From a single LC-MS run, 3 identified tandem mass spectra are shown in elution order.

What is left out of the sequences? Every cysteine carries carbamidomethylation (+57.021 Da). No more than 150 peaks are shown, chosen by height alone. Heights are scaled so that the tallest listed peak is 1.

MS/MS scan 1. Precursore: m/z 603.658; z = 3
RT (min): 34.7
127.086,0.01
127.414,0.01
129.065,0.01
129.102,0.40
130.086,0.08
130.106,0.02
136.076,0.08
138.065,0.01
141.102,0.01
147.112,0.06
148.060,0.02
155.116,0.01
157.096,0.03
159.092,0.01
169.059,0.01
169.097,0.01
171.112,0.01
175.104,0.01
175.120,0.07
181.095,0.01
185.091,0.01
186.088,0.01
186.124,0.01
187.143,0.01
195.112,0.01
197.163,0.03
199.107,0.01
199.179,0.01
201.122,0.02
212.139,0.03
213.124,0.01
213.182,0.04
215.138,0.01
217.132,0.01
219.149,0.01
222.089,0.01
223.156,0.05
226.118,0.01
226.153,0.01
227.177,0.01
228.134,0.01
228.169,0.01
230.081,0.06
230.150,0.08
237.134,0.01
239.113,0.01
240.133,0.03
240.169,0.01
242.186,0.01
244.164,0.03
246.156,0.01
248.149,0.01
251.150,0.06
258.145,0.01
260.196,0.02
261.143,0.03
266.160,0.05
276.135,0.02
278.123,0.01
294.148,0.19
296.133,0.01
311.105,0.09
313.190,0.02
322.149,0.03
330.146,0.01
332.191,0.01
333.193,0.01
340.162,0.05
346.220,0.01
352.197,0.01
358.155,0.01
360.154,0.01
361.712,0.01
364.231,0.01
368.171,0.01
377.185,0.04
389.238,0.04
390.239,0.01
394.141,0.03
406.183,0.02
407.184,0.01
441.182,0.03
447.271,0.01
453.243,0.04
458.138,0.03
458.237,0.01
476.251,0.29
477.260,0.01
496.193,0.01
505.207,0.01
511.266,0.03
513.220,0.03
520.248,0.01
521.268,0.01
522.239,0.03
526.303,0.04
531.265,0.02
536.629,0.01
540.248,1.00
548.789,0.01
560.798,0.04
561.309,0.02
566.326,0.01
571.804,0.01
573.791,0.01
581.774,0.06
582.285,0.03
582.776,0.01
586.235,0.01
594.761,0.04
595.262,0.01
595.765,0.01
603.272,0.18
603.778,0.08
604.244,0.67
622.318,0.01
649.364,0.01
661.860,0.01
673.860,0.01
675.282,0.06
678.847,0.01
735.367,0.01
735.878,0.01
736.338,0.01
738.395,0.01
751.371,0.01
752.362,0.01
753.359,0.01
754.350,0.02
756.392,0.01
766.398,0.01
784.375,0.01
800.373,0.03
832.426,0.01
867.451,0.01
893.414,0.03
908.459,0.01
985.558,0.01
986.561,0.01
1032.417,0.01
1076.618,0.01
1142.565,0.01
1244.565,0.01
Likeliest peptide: TTHLITKEEMVHKLE (good)
Source protein: PCI domain-containing protein (DPMN_026575, A0A9D4LRE2)
Protein positions: 440-454
Order not fixed by the main ion series: T1-H3, K7-E9
Fragment ions: 148.060 y1+ | 261.143 y2+ | 389.238 y3+ | 526.303 y4+ | 313.190 y5++ | 756.392 y6+ | 1142.565 y9+ | 571.804 y9++ | 622.318 y10++ | 340.162 b3+ | 453.243 b4+ | 566.326 b5+ | 738.395 y6-H2O+ | 867.451 y7-H2O+ | 185.091 b2-H2O+ | 322.149 b3-H2O+ | 649.364 b6-H2O+ | 766.398 b13-NH3++ | 390.239 y3+ isotope

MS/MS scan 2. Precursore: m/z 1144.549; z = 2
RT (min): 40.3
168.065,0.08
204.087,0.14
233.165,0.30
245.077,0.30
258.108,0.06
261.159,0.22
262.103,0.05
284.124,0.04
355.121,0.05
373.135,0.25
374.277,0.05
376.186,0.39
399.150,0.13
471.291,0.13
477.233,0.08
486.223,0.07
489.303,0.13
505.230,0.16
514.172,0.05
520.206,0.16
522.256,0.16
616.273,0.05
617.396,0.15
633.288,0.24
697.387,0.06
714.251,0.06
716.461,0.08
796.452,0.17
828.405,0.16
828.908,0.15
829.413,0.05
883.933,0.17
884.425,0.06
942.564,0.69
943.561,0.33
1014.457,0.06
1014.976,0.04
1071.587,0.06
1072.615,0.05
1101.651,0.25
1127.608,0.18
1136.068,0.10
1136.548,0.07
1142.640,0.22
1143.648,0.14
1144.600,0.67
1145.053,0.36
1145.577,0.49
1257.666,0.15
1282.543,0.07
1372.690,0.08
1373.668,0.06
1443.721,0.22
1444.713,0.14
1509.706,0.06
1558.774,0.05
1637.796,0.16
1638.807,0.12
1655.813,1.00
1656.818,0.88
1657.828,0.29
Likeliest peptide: FLDEQPDADDAEPEVKDKVK (firm)
Order not fixed by the main ion series: F1-L2, P13-E14, K18-K20
Fragment ions: 374.277 y3+ | 489.303 y4+ | 617.396 y5+ | 716.461 y6+ | 942.564 y8+ | 1071.587 y9+ | 1142.640 y10+ | 1257.666 y11+ | 1372.690 y12+ | 1443.721 y13+ | 1558.774 y14+ | 1655.813 y15+ | 828.405 y15++ | 1014.457 y18++ | 261.159 b2+ | 376.186 b3+ | 505.230 b4+ | 633.288 b5+ | 471.291 y4-H2O+ | 1637.796 y15-H2O+ | 883.933 y16-NH3++ | 233.165 a2+ | 477.233 a4+ | 245.077 DE internal | 258.108 EQ internal | 284.124 PDA internal | 373.135 DEQ internal | 399.150 PDAD internal | 697.387 PEVKDK internal | 828.908 y15++ isotope | 829.413 y15++ 2nd isotope | 943.561 y8+ isotope | 1143.648 y10+ isotope | 1444.713 y13+ isotope | 1638.807 y15-H2O+ isotope | 1656.818 y15+ isotope | 1657.828 y15+ 2nd isotope

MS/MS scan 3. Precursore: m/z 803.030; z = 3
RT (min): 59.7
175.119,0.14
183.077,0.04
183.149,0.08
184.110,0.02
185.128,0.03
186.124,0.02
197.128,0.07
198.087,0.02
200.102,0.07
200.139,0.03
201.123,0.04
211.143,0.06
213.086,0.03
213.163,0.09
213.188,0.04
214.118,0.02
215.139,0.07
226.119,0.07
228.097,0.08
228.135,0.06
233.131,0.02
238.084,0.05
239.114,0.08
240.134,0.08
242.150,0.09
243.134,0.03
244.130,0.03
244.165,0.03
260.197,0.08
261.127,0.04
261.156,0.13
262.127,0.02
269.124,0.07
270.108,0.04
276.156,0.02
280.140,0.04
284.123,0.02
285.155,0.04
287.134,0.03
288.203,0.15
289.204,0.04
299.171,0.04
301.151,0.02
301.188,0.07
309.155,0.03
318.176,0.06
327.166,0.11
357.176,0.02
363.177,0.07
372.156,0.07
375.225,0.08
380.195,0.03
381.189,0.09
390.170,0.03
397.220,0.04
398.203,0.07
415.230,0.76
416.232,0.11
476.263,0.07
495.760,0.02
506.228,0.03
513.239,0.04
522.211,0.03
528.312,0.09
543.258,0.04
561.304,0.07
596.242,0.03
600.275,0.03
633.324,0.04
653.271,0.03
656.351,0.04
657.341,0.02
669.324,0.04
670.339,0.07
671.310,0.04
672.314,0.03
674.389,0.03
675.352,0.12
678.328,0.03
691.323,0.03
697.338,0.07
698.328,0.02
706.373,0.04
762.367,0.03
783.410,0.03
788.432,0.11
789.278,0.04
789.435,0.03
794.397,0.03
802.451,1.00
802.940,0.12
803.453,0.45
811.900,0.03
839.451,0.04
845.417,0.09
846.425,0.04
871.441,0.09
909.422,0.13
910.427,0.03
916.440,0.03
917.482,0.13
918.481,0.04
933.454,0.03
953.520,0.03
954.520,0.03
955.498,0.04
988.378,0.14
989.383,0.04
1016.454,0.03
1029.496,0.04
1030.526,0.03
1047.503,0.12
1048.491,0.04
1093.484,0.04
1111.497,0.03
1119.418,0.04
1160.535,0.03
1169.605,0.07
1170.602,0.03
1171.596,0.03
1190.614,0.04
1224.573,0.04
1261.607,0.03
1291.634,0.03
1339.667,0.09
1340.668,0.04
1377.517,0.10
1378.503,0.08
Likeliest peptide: AQGSDHGYGDMSGNLEIM(ox)IPGNK (firm)
Order not fixed by the main ion series: A1-Q2, G3-H6, Y8-D10, S12-N14, N22-K23
Fragment ions: 261.156 y2+ | 318.176 y3+ | 415.230 y4+ | 528.312 y5+ | 675.352 y6+ | 788.432 y7+ | 917.482 y8+ | 200.102 b2+ | 596.242 b6+ | 653.271 b7+ | 988.378 b10+ | 1119.418 b11+ | 1377.517 b14+ | 244.130 y2-NH3+ | 301.151 y3-NH3+ | 397.220 y4-H2O+ | 398.203 y4-NH3+ | 183.077 b2-NH3+ | 239.114 b3-H2O+ | 269.124 PGN internal | 285.155 GNL internal | 357.176 NLE internal | 372.156 EIM(ox)-H2O internal | 390.170 EIM(ox) internal | 416.232 y4+ isotope | 789.435 y7+ isotope | 918.481 y8+ isotope | 989.383 b10+ isotope

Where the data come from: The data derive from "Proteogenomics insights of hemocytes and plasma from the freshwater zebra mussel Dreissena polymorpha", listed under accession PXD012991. Sample: Dreissena polymorpha. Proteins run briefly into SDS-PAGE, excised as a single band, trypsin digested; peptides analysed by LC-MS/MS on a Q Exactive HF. enzyme=trypsin.